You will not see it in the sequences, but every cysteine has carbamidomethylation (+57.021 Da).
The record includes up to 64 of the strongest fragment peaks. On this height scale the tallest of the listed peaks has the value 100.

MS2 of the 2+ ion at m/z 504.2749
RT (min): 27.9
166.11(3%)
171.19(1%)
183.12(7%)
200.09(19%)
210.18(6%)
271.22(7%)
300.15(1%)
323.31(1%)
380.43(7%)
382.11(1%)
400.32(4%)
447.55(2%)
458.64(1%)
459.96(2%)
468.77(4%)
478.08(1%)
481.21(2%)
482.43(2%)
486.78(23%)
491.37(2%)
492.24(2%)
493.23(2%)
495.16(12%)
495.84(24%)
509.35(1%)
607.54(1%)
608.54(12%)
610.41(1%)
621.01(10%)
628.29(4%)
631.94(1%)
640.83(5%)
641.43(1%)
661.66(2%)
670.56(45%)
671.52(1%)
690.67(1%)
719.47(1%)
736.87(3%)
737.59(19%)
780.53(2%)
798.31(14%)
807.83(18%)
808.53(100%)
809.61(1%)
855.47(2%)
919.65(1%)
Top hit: AQAEVEGLGK[Label:13C(6)] (0.99)
Elemental formula: C36[13C]6H72N12O16
Error: -3.8 ppm
Bond coverage: 7 of 9
Species: Mus musculus
Order not shown by the fragments: V5-E6, G7-L8
Fragment annotation:
183.12: b2-NH3
200.09: b2
210.18: y2
271.22: b3
380.43: y4
400.32: b4
468.77: y9^2
481.21: b5-H2O
495.16: p-H2O^2
608.54: y6
628.29: b6
737.59: y7
798.31: b8
808.53: y8
809.61: y8+i
855.47: b9

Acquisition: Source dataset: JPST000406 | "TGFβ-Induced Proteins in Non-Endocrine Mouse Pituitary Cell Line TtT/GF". The sample analysed here came from Mus musculus. Sample details: strain: TtT/GF; material: cultured cells; silac mix: vehicle (light) and TGFβ (heavy); fraction: fraction 4. Enzyme used for proteolysis: trypsin. The mass spectrometer used for acquisition was LTQ Orbitrap. MS2 resolution: low (0.5 m/z tolerance).